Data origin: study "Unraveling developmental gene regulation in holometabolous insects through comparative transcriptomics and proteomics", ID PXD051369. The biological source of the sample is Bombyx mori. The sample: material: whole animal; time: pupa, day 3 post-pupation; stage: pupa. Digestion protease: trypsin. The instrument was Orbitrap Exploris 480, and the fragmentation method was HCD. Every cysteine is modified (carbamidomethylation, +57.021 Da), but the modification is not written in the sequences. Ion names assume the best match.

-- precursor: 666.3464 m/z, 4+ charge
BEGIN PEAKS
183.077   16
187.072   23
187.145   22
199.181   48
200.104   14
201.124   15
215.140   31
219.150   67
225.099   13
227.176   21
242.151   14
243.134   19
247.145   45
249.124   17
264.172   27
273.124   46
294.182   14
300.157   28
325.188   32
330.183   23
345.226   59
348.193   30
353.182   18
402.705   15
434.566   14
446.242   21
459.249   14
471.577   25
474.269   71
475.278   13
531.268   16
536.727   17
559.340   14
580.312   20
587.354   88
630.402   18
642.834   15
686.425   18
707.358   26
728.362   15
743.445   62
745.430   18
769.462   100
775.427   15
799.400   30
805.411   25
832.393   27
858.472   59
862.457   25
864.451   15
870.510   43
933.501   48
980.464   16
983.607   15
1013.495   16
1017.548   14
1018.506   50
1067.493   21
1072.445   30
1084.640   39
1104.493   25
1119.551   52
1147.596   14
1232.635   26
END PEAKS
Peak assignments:
  345.226 y3
  474.269 y4
  587.354 y5
  294.182 y5++
  686.425 y6
  743.445 y7
  858.472 y8
  1018.506 y9
  1119.551 y10
  1232.635 y11
  200.104 b2
  183.077 b2-NH3
  353.182 b4-NH3
  580.312 b6-H2O
  402.705 b8-H2O++
  459.249 b9-H2O++
  1017.548 b10-NH3
  1147.596 b11-H2O
  642.834 b12-H2O++
  707.358 b13-NH3++
  980.464 b18-NH3++
  242.151 internal-AGL
  300.157 internal-LEG
Putative IDs: {"QAGLIDSHLVMHQLTCN[+0.9840]GVLEGIR": "fairly high"}
Modified residues: deamidation on N17; Formula: C113H188N34O36S2; Mass error: +7.4 ppm; Precursor neutral mass: 2661.356 Da; Order not fixed by the main ion series: Q1-A2, G3-Q13, G22-R24